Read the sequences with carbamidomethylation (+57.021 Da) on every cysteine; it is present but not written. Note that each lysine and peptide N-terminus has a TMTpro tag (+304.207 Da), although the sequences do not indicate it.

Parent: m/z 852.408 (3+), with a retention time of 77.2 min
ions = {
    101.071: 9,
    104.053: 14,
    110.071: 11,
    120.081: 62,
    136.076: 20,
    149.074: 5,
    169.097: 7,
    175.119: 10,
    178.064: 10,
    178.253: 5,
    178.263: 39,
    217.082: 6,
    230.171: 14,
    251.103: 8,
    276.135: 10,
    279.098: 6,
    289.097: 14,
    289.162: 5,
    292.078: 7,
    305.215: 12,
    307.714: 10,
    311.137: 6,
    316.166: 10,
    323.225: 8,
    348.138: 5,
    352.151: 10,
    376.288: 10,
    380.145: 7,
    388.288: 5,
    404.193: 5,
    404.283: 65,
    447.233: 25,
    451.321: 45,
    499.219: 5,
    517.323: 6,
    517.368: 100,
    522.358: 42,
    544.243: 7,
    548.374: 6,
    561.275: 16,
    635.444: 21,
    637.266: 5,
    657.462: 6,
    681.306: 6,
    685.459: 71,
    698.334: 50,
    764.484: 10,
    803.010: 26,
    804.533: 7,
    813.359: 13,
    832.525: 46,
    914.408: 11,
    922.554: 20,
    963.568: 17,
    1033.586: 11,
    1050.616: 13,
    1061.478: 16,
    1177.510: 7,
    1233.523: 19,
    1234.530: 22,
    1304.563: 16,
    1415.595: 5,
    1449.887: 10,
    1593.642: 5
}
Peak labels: 517.37 [b2], 685.46 [b4], 404.28 [b1], 120.08 [immonium F], 698.33 [y7], 832.53 [b5], 447.23 [y5], 1234.53 [y12 iso1], 1233.52 [y12], 963.57 [b6], 561.28 [y6], 1304.56 [y13], 1061.48 [y10], 289.10 [internal CQ], 104.05 [immonium M], 813.36 [y8], 305.22 [whole tag], 914.41 [y9], 110.07 [immonium H], 316.17 [internal PAF], 376.29 [a1], 175.12 [y1], 101.07 [immonium Q], 169.10 [internal PA], 544.24 [y6-17], 292.08 [internal MC], 804.53 [a5], 217.08 [internal TN[+0.9840]], 681.31 [y7-17], 657.46 [a4], 289.16 [y3], 1415.60 [y14-17]
Peptide matches:
- VIPAFMCQAGDFTN[+0.9840]HNGTGGR: 99%
Molecular formula: C103[13C]7H168N30[15N]2O34S2 | Share of listed intensity explained: 63% | Bond coverage: 15 of 20 | Neutral mass: 2554.202 Da

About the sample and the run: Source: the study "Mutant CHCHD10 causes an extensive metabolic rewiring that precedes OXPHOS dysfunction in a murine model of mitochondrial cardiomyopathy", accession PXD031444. Sample: Mus musculus. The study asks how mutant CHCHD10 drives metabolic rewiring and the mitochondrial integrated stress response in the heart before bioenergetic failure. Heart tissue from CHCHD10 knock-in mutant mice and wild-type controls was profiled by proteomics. Enzyme: trypsin. Setup: Orbitrap Fusion Lumos, HCD.